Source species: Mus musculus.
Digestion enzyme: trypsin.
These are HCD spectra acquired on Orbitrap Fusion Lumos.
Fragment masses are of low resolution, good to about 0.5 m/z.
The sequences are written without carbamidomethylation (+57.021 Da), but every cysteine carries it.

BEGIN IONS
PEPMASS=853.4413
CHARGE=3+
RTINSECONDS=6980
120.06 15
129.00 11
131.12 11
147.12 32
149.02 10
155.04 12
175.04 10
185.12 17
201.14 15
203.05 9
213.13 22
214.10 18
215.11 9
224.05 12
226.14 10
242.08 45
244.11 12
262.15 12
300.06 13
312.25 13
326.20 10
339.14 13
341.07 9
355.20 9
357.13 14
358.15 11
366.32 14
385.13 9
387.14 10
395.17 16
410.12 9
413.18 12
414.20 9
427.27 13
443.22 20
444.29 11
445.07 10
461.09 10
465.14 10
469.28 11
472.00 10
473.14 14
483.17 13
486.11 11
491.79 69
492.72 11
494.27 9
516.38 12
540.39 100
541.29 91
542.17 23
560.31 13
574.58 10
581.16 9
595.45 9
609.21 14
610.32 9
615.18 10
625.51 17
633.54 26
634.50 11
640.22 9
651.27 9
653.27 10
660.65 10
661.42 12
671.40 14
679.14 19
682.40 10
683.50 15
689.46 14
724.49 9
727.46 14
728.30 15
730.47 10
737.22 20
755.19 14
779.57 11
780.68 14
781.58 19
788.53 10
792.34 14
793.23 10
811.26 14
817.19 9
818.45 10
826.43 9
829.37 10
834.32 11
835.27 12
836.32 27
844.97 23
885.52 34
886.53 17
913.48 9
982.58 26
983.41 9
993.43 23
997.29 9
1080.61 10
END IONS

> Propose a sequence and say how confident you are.
ELGLVDDSPAPGSPGSPPPGFLLNPK
Reliability: very high, 99%
Also possible: none in contention

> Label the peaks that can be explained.
147.12 -> y(1)+; 244.11 -> y(2)+; 788.53 -> y(7)+; 885.52 -> y(8)+; 982.58 -> y(9)+; 491.79 -> y(9)++; 540.39 -> y(10)++; 781.58 -> y(16)++; 817.19 -> y(17)++; 300.06 -> b(3)+; 413.18 -> b(4)+; 829.37 -> b(8)+; 120.06 -> immonium F; 886.53 -> y(8)+ 13C; 983.41 -> y(9)+ 13C

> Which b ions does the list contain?
b3, b4 and b8.

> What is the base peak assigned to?
The peak at m/z 540.39 is the ion y(10)++, which here means the last 10 residues (PPPGFLLNPK), charge 2+.